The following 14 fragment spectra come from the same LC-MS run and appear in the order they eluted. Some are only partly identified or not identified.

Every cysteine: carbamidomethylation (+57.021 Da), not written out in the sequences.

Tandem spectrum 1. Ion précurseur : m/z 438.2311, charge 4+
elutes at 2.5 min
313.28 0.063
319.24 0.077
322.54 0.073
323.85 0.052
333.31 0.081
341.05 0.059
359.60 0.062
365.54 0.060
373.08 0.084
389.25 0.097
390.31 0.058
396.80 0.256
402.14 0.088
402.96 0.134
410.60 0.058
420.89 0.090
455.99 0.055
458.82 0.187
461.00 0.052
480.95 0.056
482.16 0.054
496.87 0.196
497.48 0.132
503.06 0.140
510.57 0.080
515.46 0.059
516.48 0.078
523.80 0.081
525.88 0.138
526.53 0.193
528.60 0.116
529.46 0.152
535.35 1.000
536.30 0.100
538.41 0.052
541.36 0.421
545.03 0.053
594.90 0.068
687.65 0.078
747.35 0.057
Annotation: no assignments
Leading candidate: no peptide assigned

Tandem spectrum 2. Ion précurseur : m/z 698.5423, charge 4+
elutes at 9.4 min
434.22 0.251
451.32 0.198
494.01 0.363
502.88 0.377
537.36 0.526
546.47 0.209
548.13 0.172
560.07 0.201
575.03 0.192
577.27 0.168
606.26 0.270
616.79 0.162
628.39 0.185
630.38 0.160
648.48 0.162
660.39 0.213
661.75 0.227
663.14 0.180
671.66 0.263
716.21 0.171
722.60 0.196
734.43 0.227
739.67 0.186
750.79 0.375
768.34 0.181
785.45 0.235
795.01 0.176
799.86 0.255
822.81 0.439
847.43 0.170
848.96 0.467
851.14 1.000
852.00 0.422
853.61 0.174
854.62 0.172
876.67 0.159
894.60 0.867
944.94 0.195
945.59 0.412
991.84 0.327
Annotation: {"628.39": "y6", "451.32": "y9++", "822.81": "y16++", "851.14": "y17++", "894.60": "y18++", "944.94": "y19++", "502.88": "b10++", "546.47": "b11++", "575.03": "b12++", "648.48": "b13++", "853.61": "b26+++"}
Leading candidate: GHYESGSGQTSGFGQHESGSGQ[+0.9840]SSGYSK
Posterior probability: 0.50
Lower-ranked matches: GHYESGSGQTSGFGQ[+0.9840]HESGSGQSSGYSK (prob. 0.30)
The fragments leave the site open.

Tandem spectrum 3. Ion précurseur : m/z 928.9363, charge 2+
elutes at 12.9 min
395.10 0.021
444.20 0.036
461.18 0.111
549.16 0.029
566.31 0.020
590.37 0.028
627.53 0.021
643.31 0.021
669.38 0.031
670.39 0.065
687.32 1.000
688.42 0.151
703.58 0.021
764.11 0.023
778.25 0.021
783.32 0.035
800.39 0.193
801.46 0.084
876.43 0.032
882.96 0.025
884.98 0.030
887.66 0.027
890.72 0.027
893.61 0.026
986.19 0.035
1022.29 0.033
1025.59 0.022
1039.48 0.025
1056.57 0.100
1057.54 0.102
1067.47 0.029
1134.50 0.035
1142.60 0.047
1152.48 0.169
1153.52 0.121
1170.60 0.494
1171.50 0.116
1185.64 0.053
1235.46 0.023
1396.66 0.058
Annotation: {"461.18": "y4", "590.37": "y5", "687.32": "y6", "800.39": "y7", "1056.57": "y9", "1185.64": "y10", "893.61": "y16++", "1057.54": "b10", "1170.60": "b11", "1396.66": "b13", "444.20": "y4-NH3", "669.38": "y6-H2O", "670.39": "y6-NH3", "1152.48": "b11-H2O", "1142.60": "a11", "688.42": "y6 isotope", "801.46": "y7 isotope", "1171.50": "b11 isotope"}
Leading candidate: ATED[-18.0106]EGSEQKIPEATNR
Posterior probability: 0.40
Lower-ranked matches: ATEDEGS[-18.0106]EQKIPEATNR (prob. 0.35); ATEDE[-18.0106]GSEQKIPEATNR (prob. 0.05)
The fragments leave the site open.
Source protein: Antithrombin-III (SERPINC1, P01008)
Protein's organism: Homo sapiens

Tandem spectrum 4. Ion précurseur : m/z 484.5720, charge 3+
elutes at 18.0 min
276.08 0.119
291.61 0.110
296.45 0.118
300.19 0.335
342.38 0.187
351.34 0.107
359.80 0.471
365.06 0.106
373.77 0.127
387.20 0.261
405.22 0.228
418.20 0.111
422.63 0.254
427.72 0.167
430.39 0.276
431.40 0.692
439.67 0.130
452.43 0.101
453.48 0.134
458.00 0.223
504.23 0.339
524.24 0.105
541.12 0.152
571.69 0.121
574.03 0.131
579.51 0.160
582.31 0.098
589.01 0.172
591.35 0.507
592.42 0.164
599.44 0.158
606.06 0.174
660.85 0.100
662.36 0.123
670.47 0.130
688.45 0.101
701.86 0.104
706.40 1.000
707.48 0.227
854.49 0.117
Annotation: {"276.08": "y2", "405.22": "y3", "504.23": "y4", "591.35": "y5", "706.40": "y6", "606.06": "y10++", "599.44": "b5", "300.19": "b5++", "373.77": "b6++", "431.40": "b7++", "524.24": "b9++", "589.01": "b10++", "387.20": "y3-H2O", "582.31": "b5-NH3", "342.38": "a3", "592.42": "y5 isotope", "707.48": "y6 isotope"}
Leading candidate: LKQNDFN[+0.9840]SVEEK
Posterior probability: 0.98
Chemical formula: C62H98N16O24
Monoisotopic mass: 1450.6940 Da
Mass error: +0.1 ppm
Source protein: Complement component C7 (C7, P10643)
Protein's organism: Homo sapiens
Residues whose order the peaks leave open: L1-K2, Q3-D5, E11-K12

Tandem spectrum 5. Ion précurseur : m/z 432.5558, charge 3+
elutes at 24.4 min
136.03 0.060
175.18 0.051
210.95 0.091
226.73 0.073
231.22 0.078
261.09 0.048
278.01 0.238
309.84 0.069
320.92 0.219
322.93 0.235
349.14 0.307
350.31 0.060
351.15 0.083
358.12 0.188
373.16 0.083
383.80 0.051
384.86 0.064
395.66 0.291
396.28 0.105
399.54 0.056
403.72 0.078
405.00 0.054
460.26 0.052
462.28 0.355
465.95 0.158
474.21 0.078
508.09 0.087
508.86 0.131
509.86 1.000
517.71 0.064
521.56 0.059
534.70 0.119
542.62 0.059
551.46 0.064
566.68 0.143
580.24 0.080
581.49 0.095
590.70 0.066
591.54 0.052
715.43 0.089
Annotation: {"349.14": "y3", "462.28": "y4", "309.84": "y6++", "715.43": "y7", "358.12": "y7++", "509.86": "y9++", "566.68": "y10++", "278.01": "b2", "581.49": "b4", "474.21": "b8++", "517.71": "b9++", "261.09": "b2-NH3", "508.86": "b9-H2O++", "136.03": "a1", "350.31": "y3 isotope"}
Leading candidate: M[+31.9898]NFRPGVLSSR
Posterior probability: 0.90
Chemical formula: C54H90N18O17S
Monoisotopic mass: 1294.6452 Da
Mass error: +0.3 ppm
Source protein: Inter-alpha-trypsin inhibitor heavy chain H4 (ITIH4, Q14624)
Protein's organism: Homo sapiens
Residues whose order the peaks leave open: F3-R4, G6-V7, S10-R11

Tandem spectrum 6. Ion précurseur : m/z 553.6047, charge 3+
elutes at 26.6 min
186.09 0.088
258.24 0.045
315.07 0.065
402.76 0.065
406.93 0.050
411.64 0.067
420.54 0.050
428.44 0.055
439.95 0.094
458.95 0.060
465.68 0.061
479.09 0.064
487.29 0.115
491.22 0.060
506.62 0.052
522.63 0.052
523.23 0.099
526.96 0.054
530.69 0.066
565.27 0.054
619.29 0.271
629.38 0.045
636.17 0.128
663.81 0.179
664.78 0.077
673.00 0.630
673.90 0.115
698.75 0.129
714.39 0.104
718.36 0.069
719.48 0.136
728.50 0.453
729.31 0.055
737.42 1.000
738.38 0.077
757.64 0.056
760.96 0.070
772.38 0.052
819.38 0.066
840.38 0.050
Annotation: {"619.29": "y5", "718.36": "y6", "819.38": "y7", "673.00": "y11++", "737.42": "y12++", "186.09": "b2", "315.07": "b3", "840.38": "b7", "714.39": "b12++", "663.81": "y11-H2O++", "728.50": "y12-H2O++"}
Leading candidate: GKEGW[+31.9898]IHTVCINGR
Posterior probability: 0.85
Chemical formula: C70H111N23O22S
Monoisotopic mass: 1657.7995 Da
Mass error: -4.3 ppm
Source protein: Complement factor H (CFH, P08603)
Protein's organism: Homo sapiens
Residues whose order the peaks leave open: G1-K2, G4-H7, C10-N12, G13-R14

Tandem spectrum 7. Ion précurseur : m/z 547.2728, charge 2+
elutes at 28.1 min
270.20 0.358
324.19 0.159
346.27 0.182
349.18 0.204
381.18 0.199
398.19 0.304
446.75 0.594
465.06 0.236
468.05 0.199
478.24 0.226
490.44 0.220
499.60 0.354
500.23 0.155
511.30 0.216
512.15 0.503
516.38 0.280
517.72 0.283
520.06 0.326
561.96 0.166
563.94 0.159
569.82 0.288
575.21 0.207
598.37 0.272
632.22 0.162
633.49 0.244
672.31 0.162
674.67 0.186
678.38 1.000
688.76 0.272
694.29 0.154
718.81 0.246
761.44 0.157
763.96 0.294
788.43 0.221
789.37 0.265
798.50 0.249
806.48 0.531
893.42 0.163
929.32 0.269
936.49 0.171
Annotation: {"349.18": "y3", "478.24": "y4", "678.38": "y6", "806.48": "y7", "468.05": "y8++", "789.37": "y7-NH3", "270.20": "b2-H2O", "398.19": "b3-H2O", "500.23": "b4-NH3", "598.37": "b5-H2O", "798.50": "b7-H2O", "929.32": "b8-H2O", "788.43": "y7-H2O or a7"}
Leading candidate: [+27.9949]-MKQTVEAMK
Posterior probability: 0.80

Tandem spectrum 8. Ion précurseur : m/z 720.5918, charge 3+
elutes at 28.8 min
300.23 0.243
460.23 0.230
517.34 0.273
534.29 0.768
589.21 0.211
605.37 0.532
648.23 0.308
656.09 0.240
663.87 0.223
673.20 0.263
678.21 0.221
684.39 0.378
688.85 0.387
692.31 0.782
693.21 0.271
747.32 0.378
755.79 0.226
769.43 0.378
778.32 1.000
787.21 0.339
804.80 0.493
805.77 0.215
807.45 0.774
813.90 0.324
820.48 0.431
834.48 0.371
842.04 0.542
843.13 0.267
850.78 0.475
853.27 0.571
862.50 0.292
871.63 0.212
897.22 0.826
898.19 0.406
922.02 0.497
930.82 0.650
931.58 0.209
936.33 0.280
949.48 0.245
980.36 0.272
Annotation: {"534.29": "y4", "605.37": "y5", "692.31": "y6", "807.45": "y7", "936.33": "y8", "663.87": "y11++", "850.78": "y15++", "930.82": "y16++", "980.36": "y17++", "300.23": "b3", "460.23": "b4", "747.32": "b7", "834.48": "b8", "949.48": "b9", "778.32": "b14++", "813.90": "b15++", "871.63": "b16++", "755.79": "y13-H2O++", "769.43": "b14-H2O++", "804.80": "b15-H2O++", "862.50": "b16-H2O++", "517.34": "y9-H2O++ or y4-NH3", "693.21": "y6 isotope"}
Leading candidate: SLVCN[+0.9840]GDSDCDEDSADEDR
Posterior probability: 0.95
Chemical formula: C79H122N24O43S2
Monoisotopic mass: 2158.7539 Da
Mass error: -0.2 ppm
Source protein: Complement component C7 (C7, P10643)
Protein's organism: Homo sapiens
Residues whose order the peaks leave open: S1-L2, N5-D7, C10-D11, E17-R19

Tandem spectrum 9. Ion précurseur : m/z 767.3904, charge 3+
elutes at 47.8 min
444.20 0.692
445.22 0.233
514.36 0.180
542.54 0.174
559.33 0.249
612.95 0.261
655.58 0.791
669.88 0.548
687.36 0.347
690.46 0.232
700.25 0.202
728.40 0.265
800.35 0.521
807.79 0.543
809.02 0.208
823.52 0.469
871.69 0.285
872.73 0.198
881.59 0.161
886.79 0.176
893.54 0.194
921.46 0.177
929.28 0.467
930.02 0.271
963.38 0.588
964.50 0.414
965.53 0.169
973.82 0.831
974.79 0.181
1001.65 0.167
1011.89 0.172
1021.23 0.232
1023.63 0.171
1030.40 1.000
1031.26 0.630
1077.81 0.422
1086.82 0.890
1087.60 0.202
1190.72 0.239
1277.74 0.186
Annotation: {"444.20": "y4", "559.33": "y5", "687.36": "y6", "800.35": "y7", "963.38": "y8", "1190.72": "y10", "1277.74": "y11", "930.02": "y16++", "973.82": "y17++", "1030.40": "y18++", "1086.82": "y19++", "1023.63": "b9", "612.95": "b11++", "807.79": "b14++", "929.28": "b16++", "1021.23": "y18-H2O++", "871.69": "b15++ or y15-H2O++", "445.22": "y4 isotope", "964.50": "y8 isotope"}
Leading candidate: KLISVDTEHSNIYLQN[+0.9840]GPDR
Posterior probability: 0.90
Chemical formula: C99H158N28O35
Monoisotopic mass: 2299.1444 Da
Mass error: +2.1 ppm
Source protein: Ceruloplasmin (CP, P00450)
Protein's organism: Homo sapiens
Residues whose order the peaks leave open: V5-H9, G17-R20

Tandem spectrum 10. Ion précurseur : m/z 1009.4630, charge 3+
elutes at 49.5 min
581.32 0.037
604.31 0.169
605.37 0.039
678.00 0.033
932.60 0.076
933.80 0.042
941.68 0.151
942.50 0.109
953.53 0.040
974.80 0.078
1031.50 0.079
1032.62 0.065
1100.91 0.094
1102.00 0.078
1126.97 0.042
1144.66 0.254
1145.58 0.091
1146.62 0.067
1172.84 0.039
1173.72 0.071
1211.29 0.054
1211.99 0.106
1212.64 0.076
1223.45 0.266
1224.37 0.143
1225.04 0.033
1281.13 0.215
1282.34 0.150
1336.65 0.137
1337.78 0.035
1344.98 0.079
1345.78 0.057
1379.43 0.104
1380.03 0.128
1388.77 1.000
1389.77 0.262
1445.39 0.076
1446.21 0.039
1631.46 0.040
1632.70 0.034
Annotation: {"604.31": "y6", "1100.91": "y20++", "1144.66": "y21++", "1223.45": "y23++", "1281.13": "y24++", "1344.98": "y25++", "1388.77": "y26++", "1445.39": "y27++", "581.32": "b5", "678.00": "b13++", "941.68": "b17++", "1211.99": "b22++", "932.60": "b17-H2O++", "1380.03": "y26-H2O++ or y26-NH3++", "605.37": "y6 isotope"}
Leading candidate: HLSQDTGSPSGMRPWEDLPSQ[+0.9840]DTGSPSR
Posterior probability: 0.75

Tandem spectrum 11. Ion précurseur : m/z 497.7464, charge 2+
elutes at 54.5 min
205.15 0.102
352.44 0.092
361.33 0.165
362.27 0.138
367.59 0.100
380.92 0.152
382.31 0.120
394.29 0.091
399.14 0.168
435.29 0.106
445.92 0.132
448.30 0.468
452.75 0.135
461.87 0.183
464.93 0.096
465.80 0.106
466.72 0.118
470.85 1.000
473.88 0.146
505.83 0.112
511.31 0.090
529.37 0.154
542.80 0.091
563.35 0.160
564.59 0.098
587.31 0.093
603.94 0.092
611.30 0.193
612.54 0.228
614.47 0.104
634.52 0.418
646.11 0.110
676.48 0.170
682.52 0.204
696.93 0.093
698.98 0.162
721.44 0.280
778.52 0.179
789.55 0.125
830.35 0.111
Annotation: {"448.30": "y4", "634.52": "y5", "721.44": "y6", "778.52": "y7", "529.37": "b5-H2O", "361.33": "y3 or b4"}
Leading candidate: [+27.9949]-STGSWSTLK
Posterior probability: 0.80
Lower-ranked matches: S[+27.9949]TGSWSTLK (prob. 0.10)
The fragments leave the site open.
Source protein: Complement factor B (CFB, P00751)
Protein's organism: Homo sapiens

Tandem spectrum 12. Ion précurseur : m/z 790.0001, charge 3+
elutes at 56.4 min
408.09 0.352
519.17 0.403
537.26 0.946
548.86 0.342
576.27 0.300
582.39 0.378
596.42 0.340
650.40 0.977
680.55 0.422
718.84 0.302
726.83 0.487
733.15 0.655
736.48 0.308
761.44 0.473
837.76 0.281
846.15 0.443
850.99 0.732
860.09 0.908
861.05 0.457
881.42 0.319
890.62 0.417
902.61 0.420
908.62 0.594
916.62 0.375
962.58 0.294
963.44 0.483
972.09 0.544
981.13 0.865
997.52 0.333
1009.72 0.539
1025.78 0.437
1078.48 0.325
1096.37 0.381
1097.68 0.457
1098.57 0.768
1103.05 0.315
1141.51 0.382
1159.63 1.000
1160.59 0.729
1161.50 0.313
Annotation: {"408.09": "y3", "650.40": "y5", "908.62": "y7", "1159.63": "y10", "680.55": "y12++", "1098.57": "y19++", "1096.37": "b10", "548.86": "b10++", "860.09": "b16++", "981.13": "b18++", "537.26": "y4 or b5", "916.62": "y16++ or b17++", "1160.59": "y10 isotope"}
Leading candidate: ATFGCHDGYSLD[-18.0106]GPEEIECTK
Posterior probability: 0.55
Lower-ranked matches: ATFGCHDGYSLDGPEE[-18.0106]IECTK (prob. 0.20); ATFGCHDGYSLDGPE[-18.0106]EIECTK (prob. 0.05)
The fragments leave the site open.
Source protein: Beta-2-glycoprotein 1 (APOH, P02749)
Protein's organism: Homo sapiens

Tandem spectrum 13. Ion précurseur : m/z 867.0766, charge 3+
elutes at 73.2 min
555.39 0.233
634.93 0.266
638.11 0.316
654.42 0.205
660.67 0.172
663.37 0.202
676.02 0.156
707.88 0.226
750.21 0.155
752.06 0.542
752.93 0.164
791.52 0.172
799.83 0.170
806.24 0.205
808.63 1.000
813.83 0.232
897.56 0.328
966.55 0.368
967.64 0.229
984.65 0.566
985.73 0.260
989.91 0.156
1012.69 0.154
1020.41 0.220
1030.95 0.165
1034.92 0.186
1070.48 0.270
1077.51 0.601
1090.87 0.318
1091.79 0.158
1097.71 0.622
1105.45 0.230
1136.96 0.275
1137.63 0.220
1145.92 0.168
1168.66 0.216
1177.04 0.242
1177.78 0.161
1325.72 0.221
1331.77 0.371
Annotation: {"1077.51": "y10", "1325.72": "y12", "663.37": "y12++", "555.39": "b5", "1012.69": "b10", "638.11": "b12++", "989.91": "b18++", "1070.48": "b19++", "1105.45": "b20++"}
Leading candidate: VEKPTADAEAYVFTPN[+0.9840]MICAGGEK
Posterior probability: 0.50

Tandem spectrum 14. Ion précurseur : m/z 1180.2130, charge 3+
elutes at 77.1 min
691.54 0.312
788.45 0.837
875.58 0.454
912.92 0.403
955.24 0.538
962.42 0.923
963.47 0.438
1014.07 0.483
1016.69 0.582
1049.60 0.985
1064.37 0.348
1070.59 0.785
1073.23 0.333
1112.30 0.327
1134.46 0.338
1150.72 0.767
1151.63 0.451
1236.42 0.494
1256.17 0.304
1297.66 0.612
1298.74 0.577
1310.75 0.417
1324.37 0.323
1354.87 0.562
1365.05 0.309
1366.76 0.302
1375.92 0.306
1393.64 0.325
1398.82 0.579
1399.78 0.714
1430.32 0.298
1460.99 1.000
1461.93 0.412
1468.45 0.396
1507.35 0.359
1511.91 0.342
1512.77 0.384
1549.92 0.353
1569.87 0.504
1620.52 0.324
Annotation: {"788.45": "y7", "875.58": "y8", "962.42": "y9", "1049.60": "y10", "1150.72": "y11", "1297.66": "y12", "1398.82": "y13", "1511.91": "y14", "1073.23": "y21++", "1460.99": "y29++", "1393.64": "b14", "1549.92": "b16", "1014.07": "b21++", "1070.59": "b22++", "1375.92": "b28++", "1468.45": "b30++", "963.47": "y9 isotope", "1151.63": "y11 isotope", "1298.74": "y12 isotope", "1512.77": "y14 isotope"}
Leading candidate: ADIGCTPGSGKDYAGVFSDAGLTFTSSSGQQTAQR at M+1
Posterior probability: 0.90
Chemical formula: C148H229N43O56S
Monoisotopic mass: 3536.6114 Da
Source protein: Complement C3 (C3, P01024)
Protein's organism: Homo sapiens
Residues whose order the peaks leave open: A1-T6, P7-A14, G15-V16, F17-G21, G29-Q30, Q31-R35

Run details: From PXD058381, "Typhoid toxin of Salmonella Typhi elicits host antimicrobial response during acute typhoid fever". The sample analysed here came from Homo sapiens. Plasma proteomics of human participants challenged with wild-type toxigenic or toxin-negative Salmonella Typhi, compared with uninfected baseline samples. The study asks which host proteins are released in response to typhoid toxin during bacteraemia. Plasma immunodepleted of 14 abundant proteins (MARS-14), acetone precipitated, S-Trap trypsin digestion; nanoLC (125 min gradient, C18) on Orbitrap Elite, label-free quantification with MaxQuant. The protease used was trypsin. How were the spectra acquired? On LTQ Orbitrap Elite, using CID. The fragment scans are low resolution (about ±0.5 m/z).